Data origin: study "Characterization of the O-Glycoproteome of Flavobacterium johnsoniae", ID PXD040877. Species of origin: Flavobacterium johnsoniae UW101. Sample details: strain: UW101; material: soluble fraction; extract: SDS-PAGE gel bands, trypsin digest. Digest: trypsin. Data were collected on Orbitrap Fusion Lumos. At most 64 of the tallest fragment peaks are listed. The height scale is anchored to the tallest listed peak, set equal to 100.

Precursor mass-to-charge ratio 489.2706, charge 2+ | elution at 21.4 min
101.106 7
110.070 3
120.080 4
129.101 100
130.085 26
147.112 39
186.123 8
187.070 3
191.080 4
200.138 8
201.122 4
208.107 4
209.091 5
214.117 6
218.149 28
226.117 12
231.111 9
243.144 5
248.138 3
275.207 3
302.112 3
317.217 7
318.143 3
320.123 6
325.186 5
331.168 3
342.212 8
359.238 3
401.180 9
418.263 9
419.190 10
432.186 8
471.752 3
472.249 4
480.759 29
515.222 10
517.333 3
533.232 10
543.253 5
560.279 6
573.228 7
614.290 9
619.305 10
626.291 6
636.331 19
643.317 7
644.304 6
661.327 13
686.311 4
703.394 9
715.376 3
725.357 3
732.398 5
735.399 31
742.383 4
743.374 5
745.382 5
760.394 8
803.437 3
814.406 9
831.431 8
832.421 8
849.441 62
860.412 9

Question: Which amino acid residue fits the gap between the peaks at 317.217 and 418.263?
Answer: Difference 101.046, in line with threonine (T) (residue mass 101.048).

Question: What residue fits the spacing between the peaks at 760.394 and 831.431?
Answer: The spacing comes out at 71.037. That corresponds to alanine (A), residue mass 71.037.

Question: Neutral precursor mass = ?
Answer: In daltons, 976.527, from (m/z − 1.00728) × 2.

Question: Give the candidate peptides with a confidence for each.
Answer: KNVW[+31.9898]TVAK (0.90)

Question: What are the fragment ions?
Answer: y1 = 147.112, y2 = 218.149, y3 = 317.217, y4 = 418.263, y5 = 636.331, y6 = 735.399, y7 = 849.441, b2 = 243.144, b3 = 342.212, b4 = 560.279, b5 = 661.327, b5++ = 331.168, b6 = 760.394, b7 = 831.431, y1-H2O = 129.101, y1-NH3 = 130.085, y2-H2O = 200.138, y2-NH3 = 201.122, y5-NH3 = 619.305, y7-NH3 = 832.421, b2-NH3 = 226.117, b3-NH3 = 325.186, b4-NH3 = 543.253, b5-H2O = 643.317, b5-NH3 = 644.304, b6-H2O = 742.383, b6-NH3 = 743.374, b7-NH3 = 814.406, a1 = 101.106, a6 = 732.398, a7 = 803.437, precursor-NH3++ = 480.759, NV-CO internal = 186.123, NV internal = 214.117, W[+31.9898]T-H2O internal = 302.112, VW[+31.9898] internal = 318.143, W[+31.9898]T internal = 320.123, VW[+31.9898]T-H2O internal = 401.180, VW[+31.9898]T internal = 419.190, NVW[+31.9898] internal = 432.186, NVW[+31.9898]T internal = 533.232

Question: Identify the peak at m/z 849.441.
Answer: The ion observed at m/z 849.441 is y7. It represents the last 7 residues (NVWTVAK), charge 1+.

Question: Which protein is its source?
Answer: Large ribosomal subunit protein bL20 (rplT, A5FP04), residues 29 to 36.